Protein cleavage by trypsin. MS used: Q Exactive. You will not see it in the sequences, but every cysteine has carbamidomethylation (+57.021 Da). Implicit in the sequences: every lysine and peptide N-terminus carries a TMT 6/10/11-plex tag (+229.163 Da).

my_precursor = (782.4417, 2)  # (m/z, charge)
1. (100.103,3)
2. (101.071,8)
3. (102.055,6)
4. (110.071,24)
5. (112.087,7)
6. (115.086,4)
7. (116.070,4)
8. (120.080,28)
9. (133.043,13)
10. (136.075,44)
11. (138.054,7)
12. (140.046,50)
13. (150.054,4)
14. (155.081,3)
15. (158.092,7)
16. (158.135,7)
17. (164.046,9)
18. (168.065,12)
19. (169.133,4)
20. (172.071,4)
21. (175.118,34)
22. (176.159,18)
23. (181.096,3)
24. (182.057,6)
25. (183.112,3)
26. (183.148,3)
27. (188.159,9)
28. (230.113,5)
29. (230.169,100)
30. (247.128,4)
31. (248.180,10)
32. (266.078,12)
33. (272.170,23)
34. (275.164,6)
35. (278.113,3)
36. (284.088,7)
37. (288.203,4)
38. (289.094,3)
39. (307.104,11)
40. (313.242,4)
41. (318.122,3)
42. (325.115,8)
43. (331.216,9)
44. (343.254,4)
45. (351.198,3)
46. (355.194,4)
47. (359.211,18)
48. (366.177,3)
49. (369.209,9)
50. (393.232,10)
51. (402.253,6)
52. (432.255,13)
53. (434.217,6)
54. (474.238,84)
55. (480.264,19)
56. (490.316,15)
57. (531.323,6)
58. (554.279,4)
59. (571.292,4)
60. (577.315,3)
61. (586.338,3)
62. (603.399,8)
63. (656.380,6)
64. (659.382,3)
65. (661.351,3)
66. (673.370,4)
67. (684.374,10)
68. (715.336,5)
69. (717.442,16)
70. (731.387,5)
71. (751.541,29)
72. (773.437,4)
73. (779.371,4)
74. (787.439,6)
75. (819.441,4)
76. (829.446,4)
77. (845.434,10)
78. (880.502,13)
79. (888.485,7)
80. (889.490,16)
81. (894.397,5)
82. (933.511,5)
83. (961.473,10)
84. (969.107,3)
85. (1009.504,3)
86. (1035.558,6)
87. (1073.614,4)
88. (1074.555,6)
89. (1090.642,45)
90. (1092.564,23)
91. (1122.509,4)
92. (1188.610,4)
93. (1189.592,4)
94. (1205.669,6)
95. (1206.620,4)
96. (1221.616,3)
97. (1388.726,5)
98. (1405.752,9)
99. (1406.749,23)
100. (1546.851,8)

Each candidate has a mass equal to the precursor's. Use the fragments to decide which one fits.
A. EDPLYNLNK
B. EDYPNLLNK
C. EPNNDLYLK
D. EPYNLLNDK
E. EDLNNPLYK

Choice A (EDPLYNLNK). b and y ions matched in the spectrum: 13 for A, 9 for B, 3 for C, 3 for D and 6 for E.

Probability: 0.99
Fragment assignments: 230.169 = intact tag, 474.238 = b2, 1090.642 = y7, 136.075 = imm. Y, 359.211 = b1, 717.442 = y4, 490.316 = y2, 880.502 = y5, 684.374 = b4, 961.473 = b6, 331.216 = a1, 603.399 = y3, 656.380 = a4, 102.055 = imm. E, 1074.555 = b7, 1205.669 = y8, 571.292 = b3, 773.437 = precursor-H2O^2, 1188.610 = b8, 1073.614 = y7-NH3